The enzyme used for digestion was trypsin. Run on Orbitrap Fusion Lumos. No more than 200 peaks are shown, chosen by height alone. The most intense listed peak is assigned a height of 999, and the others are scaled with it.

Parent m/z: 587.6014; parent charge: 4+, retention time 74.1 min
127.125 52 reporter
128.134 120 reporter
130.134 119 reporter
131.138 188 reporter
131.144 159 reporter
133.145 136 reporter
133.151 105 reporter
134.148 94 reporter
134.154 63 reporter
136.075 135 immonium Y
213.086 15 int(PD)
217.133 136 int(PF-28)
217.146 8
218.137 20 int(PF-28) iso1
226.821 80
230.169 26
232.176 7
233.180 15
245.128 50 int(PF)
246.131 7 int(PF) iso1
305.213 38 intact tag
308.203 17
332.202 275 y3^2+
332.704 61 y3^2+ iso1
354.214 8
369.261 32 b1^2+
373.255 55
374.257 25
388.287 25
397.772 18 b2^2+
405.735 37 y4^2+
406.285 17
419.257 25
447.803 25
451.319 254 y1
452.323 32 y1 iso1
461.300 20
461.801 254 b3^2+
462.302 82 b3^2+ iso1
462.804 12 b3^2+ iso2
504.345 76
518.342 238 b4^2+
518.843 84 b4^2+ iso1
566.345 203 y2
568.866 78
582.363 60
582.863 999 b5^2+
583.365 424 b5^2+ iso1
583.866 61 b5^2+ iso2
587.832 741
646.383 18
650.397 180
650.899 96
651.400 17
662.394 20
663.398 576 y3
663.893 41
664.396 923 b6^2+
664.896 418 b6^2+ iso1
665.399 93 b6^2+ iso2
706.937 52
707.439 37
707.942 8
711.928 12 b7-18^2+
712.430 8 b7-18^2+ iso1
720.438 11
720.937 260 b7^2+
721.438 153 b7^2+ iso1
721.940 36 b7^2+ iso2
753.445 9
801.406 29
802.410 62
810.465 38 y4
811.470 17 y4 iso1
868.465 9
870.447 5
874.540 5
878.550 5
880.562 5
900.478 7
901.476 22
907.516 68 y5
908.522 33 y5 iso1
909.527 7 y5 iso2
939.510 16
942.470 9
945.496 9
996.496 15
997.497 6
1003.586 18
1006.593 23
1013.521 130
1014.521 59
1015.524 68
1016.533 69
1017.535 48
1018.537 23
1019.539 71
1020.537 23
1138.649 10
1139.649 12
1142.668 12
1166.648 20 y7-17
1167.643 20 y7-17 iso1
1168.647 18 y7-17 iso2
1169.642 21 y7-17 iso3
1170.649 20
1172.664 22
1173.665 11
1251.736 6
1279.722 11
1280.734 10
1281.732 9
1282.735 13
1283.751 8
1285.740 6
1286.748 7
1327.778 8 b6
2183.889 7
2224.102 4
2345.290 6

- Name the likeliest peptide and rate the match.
  (tmtpro)-K(tmtpro)GQIEYIPFPDK(tmtpro)
Estimated probability: 99%
Could also be: none

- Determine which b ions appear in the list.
  b1, b2, b3, b4, b5, b6 and b7.

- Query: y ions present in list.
  y1, y2, y3, y4 and y5.

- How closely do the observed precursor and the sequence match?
  Referenced to the computed m/z of 587.6015, the error is -0.2 ppm.

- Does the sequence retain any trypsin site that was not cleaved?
  1, on the C-terminal side of K1.